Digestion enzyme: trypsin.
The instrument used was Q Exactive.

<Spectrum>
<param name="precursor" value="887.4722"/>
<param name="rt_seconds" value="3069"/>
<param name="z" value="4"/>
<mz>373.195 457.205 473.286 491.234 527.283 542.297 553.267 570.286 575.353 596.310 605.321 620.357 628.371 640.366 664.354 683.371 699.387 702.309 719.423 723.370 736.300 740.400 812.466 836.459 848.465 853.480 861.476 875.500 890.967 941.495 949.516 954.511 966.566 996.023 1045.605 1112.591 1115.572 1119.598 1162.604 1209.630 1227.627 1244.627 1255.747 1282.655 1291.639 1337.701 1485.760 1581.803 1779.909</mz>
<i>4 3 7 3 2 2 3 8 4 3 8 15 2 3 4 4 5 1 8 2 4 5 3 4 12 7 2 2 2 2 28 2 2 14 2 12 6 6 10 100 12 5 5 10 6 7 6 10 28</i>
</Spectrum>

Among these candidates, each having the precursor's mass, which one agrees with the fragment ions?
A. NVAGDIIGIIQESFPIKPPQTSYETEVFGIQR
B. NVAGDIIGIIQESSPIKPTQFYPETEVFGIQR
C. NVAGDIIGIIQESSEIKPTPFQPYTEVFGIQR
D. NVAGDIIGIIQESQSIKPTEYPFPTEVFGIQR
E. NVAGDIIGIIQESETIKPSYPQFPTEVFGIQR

C; NVAGDIIGIIQESSEIKPTPFQPYTEVFGIQR. The b and y ion matches total 12 for A, 13 for B, 19 for C, 12 for D and 13 for E.

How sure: 99%
Labelled peaks: 473.286 is y4, 620.357 is y5, 719.423 is y6, 848.465 is y7, 949.516 is y8, 1112.591 is y9, 1209.630 is y10, 605.321 is y10++, 1337.701 is y11, 1581.803 is y13, 1779.909 is y15, 954.511 is y16++, 1162.604 is y20++, 457.205 is b5, 570.286 is b6, 683.371 is b7, 740.400 is b8, 853.480 is b9, 966.566 is b10, 596.310 is y10-H2O++, 1282.655 is y22-NH3++, 553.267 is b6-NH3, 723.370 is b8-NH3, 836.459 is b9-NH3, 542.297 is a6